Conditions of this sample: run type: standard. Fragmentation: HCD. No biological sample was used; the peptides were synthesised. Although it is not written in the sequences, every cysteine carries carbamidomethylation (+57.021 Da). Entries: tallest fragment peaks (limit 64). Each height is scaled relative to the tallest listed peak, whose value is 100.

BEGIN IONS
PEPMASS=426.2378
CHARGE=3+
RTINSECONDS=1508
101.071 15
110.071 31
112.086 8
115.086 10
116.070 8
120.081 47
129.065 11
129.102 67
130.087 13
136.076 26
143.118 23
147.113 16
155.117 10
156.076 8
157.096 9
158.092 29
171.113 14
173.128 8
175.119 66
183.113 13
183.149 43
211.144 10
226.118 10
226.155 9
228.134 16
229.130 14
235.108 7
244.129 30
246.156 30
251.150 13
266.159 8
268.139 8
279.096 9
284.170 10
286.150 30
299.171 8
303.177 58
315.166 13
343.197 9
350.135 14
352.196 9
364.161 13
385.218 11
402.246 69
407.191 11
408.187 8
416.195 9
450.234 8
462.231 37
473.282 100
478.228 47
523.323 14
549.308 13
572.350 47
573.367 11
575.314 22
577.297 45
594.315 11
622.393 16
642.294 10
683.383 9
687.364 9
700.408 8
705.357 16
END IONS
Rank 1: KDYAVQVAVGAR, probability 0.99
Modified residues: none
Calculated monoisotopic mass: 1275.6935 Da
Mass error: -1.5 ppm
Precursor neutral mass: 1275.692 Da
Residues whose order the peaks leave open: K1-D2
Labelled peaks:
| m/z | ion |
|---|---|
| 473.282 | y5 |
| 402.246 | y4 |
| 129.102 | internal VG-CO |
| 175.119 | y1 |
| 303.177 | y3 |
| 478.228 | b4 |
| 572.350 | y6 |
| 577.297 | b5 |
| 462.231 | internal YAVQ |
| 246.156 | y2 |
| 286.150 | y3-NH3 |
| 244.129 | b2 |
| 158.092 | y1-NH3 |
| 136.076 | imm(Y) |
| 143.118 | internal AV-CO |
| 705.357 | b6 |
| 228.134 | internal VQ |
| 101.071 | imm(Q) |
| 229.130 | y2-NH3 |
| 350.135 | internal DYA |
| 171.113 | internal AV |
| 385.218 | y4-NH3 |
| 407.191 | b3 |
| 129.065 | internal GA |
| 226.118 | b2-H2O |
| 157.096 | internal VG |
| 683.383 | y7-NH3 |
| 279.096 | internal DY |
| 299.171 | internal AVQ |
| 112.086 | imm(R-NH3) |
| 450.234 | a4 |
| 700.408 | y7 |
| 235.108 | internal YA |